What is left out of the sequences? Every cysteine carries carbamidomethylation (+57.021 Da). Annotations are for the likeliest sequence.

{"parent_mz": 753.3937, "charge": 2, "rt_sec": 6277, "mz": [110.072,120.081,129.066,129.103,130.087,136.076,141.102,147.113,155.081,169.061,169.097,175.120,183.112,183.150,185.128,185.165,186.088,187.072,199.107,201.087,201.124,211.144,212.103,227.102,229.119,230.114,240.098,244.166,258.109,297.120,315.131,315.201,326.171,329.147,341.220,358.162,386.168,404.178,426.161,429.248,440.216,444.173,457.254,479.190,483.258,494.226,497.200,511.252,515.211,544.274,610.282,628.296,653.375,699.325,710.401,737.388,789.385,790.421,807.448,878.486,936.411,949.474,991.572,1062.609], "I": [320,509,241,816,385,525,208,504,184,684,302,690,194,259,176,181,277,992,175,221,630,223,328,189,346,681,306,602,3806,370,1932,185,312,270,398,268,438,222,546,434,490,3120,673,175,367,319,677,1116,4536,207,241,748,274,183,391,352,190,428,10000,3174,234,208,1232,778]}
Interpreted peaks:
y1	175.120
y4	457.254
y6	653.375
y7	710.401
y8	807.448
y9	878.486
y10	991.572
y11	1062.609
b2	187.072
b3	258.109
b4	315.131
b5	444.173
b6	515.211
b7	628.296
y8-NH3	790.421
b2-H2O	169.061
b3-H2O	240.098
b4-H2O	297.120
b5-H2O	426.161
b6-H2O	497.200
b7-H2O	610.282
a3	230.114
int. GA	129.066
int. AP-CO	141.102
int. PG	155.081
int. AP	169.097
int. AL	185.128
int. GAG	186.088
int. EA	201.087
int. AGEA	329.147
Candidate peptides:
1. (+42.01)-SGAGEALAPGPVGPQR	99%
Precursor error: +6.3 ppm
Share of listed intensity explained: 76%
Source protein: MyoD family inhibitor domain-containing protein (MDFIC, Q9P1T7)
Position in protein: 2-17
Protein's organism: Homo sapiens
Measured neutral mass: 1504.773 Da
Order not fixed by the main ion series: S1-G2, P11-V12, G13-Q15

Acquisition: The sample was sourced from Homo sapiens. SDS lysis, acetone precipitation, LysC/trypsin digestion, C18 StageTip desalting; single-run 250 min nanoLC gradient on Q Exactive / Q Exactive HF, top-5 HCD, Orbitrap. Cleavage enzyme: trypsin. Fragmentation method: HCD.